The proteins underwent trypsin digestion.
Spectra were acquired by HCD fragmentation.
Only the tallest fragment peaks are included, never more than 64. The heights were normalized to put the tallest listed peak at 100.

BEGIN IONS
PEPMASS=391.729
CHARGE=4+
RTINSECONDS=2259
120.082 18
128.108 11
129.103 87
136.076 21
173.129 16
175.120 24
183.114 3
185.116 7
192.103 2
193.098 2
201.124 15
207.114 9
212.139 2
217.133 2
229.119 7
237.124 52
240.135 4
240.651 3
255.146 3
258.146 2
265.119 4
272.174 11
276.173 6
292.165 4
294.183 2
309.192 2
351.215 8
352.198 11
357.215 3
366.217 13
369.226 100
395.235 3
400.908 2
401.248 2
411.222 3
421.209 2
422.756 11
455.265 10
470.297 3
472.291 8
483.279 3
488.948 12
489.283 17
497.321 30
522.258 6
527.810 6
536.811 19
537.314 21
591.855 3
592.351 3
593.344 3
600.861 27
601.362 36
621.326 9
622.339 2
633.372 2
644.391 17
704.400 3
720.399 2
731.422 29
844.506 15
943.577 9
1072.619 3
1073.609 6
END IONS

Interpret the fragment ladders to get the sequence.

Since the precursor at m/z 391.729 has charge 4+, its neutral mass is 1562.887 Da.

The y ladder begins at 19.018 (water plus a proton) and is read from the C-terminus:
y1 175.120: +156.102 = R
y2 272.174: +97.054 = P
y3 369.226: +97.052 = P
y4 497.321: +128.095 = K
y5 644.391: +147.070 = F
y6 731.422: +87.031 = S
y7 844.506: +113.084 = L/I
y8 943.577: +99.071 = V
y9 1072.619: +129.042 = E
Interval from the last y ion to the full peptide (MH+): 491.28 = a gap (residues unknown)

b series, N-terminal end first, starting from the mass of a proton (1.007):
b2 201.124: +200.117 = a mass that would fit L/I + S, or T + V
b ion 621.326: +420.202 = a gap (residues unknown)
b ion 720.399: +99.073 = V

b 201.124 plus y 1072.619 differs from the neutral mass plus two protons by 291.16 = a mass that would fit K + Y

Together the steps give <200.117><291.16>EVLSFKPPR, with each open stretch written as its mass. L is written for L/I.

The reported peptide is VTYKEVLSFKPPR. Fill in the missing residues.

200.117: VT, 200.116 by calculation
291.16: YK, 291.158 by calculation
Total: 1562.882 Da calculated, 1562.887 Da from the precursor.

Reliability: 99%
Identified fragments: imm(F) at 120.082, imm(Y) at 136.076, a2 at 173.129, y1 at 175.120, b2-H2O at 183.114, y3++ at 185.116, b2 at 201.124, internal EV at 229.119, internal TY-CO at 237.124, internal KE-H2O at 240.135, y4-NH3++ at 240.651, y2-NH3 at 255.146, internal KE at 258.146, internal TY at 265.119, y2 at 272.174, internal FK at 276.173, internal YK at 292.165, y3-H2O at 351.215, y3-NH3 at 352.198, internal KEV at 357.215, y6++ at 366.217, y3 at 369.226, y10+++ at 400.908, internal YKE at 421.209, y7++ at 422.756, y11+++ at 455.265, internal KEVL at 470.297, y8++ at 472.291, y12+++ at 488.948, y12+++ iso1 at 489.283, y4 at 497.321, internal TYKE at 522.258, y9-H2O++ at 527.810, y9++ at 536.811, y9++ iso1 at 537.314, y10-H2O++ at 591.855, y10-NH3++ at 592.351, y10++ at 600.861, y10++ iso1 at 601.362, b5 at 621.326, y5 at 644.391, b6 at 720.399, y6 at 731.422, y7 at 844.506, y8 at 943.577, y9 at 1072.619